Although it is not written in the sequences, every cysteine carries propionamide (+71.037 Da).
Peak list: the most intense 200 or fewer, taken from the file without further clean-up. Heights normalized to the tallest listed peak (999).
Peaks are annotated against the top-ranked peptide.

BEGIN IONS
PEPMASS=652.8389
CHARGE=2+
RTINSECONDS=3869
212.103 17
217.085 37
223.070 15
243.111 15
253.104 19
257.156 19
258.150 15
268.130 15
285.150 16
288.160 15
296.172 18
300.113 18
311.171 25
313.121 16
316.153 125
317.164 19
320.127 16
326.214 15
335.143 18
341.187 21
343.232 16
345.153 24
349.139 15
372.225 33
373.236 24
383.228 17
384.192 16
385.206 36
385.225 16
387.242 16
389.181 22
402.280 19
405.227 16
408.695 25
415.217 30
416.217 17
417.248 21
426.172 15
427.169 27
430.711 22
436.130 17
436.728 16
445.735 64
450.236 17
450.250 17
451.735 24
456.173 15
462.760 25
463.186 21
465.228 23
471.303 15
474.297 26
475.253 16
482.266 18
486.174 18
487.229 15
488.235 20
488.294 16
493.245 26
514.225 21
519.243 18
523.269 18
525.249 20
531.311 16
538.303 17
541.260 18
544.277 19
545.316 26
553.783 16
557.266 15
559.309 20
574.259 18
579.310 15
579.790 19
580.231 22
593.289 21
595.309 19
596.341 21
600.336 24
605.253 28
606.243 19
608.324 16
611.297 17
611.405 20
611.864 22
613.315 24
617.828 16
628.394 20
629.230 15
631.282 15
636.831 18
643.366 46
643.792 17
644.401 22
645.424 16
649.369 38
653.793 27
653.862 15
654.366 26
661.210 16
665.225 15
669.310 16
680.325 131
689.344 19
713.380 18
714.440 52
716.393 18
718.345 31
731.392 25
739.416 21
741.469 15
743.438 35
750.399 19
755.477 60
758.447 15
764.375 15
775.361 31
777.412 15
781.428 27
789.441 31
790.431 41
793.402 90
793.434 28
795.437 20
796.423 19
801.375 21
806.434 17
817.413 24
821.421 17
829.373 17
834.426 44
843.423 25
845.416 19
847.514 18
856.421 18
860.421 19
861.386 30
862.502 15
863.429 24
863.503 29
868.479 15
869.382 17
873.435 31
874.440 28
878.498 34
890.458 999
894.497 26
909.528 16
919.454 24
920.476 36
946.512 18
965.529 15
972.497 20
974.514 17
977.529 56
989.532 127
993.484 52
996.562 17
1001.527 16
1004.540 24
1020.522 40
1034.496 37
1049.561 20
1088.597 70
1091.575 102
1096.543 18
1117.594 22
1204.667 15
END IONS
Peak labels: 405.227 y3+ +MVR, 593.289 y5+ +GM, 680.325 y6+ +S, 793.402 y7+ +L, 890.458 y8+ +P, 445.735 y8++, 989.532 y9+ +V, 1088.597 y10+ +V, 217.085 b2+ +SE, 316.153 b3+ +V, 415.217 b4+ +V, 257.156 y2-NH3+, 519.243 y4-NH3+, 873.435 y8-NH3+, 436.728 y8-H2O++, 972.497 y9-NH3+, 288.160 a3+, 416.217 b4+ isotope, 874.440 y8-NH3+ isotope
Interpretation: SEVVPLSGMMVR 99%
Chemical formula: C55H97N15O17S2
Monoisotopic mass: 1303.6628 Da
Precursor mass error: +0.3 ppm
Matched intensity: 36%
Backbone bonds with an ion: 7 of 11
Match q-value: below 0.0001
Protein: Sickle tail protein homolog (KIAA1217, Q5T5P2)
Observed mass: 1303.663 Da
Order not shown by the fragments: S1-E2, G8-M9, M10-R12

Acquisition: The biological material was derived from Homo sapiens. Experimental condition: material: cerebral cortex; clinical group: chronic traumatic encephalopathy; extract: sarkosyl-insoluble fraction. Digestion: trypsin. Recorded on timsTOF Pro.